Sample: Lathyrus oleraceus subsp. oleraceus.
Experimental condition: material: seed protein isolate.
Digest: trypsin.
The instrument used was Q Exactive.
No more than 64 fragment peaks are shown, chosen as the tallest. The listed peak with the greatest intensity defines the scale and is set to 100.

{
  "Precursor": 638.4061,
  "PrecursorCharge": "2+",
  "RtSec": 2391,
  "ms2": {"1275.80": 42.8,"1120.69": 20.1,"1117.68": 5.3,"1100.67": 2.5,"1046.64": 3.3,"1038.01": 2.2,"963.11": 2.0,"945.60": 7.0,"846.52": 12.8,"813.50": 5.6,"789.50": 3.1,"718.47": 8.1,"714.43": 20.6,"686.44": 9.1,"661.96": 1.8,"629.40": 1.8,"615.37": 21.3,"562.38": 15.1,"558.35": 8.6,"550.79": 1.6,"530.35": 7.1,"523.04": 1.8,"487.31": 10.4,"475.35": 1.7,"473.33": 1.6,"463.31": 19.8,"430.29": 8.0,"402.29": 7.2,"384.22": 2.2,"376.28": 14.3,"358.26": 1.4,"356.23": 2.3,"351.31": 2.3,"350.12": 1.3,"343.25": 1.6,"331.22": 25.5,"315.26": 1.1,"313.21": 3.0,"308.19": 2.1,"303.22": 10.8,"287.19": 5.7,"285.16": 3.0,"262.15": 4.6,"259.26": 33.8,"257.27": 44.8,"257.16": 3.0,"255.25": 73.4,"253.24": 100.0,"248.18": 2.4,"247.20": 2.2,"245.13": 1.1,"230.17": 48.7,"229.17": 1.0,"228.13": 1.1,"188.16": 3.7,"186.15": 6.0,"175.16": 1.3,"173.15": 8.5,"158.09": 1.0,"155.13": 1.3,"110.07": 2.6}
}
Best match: (tmt)-TVGAGVVSK(tmt) (confidence 0.99)
Cleavages seen: 8 of 8
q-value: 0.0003
Measured neutral mass: 1274.798 Da
Stretches of unproven order: none
Labelled peaks: 228.13 is int. VGA, 230.17 is cleaved tag, 285.16 is int. VGAG, 303.22 is a1, 331.22 is b1, 358.26 is y1-H2O, 376.28 is y1, 402.29 is a2, 430.29 is b2, 463.31 is y2, 487.31 is b3, 530.35 is a4, 558.35 is b4, 562.38 is y3, 615.37 is b5, 629.40 is precursor-H2O^2, 686.44 is a6, 714.43 is b6, 718.47 is y5, 789.50 is y6, 813.50 is b7, 846.52 is y7, 945.60 is y8, 1275.80 is precursor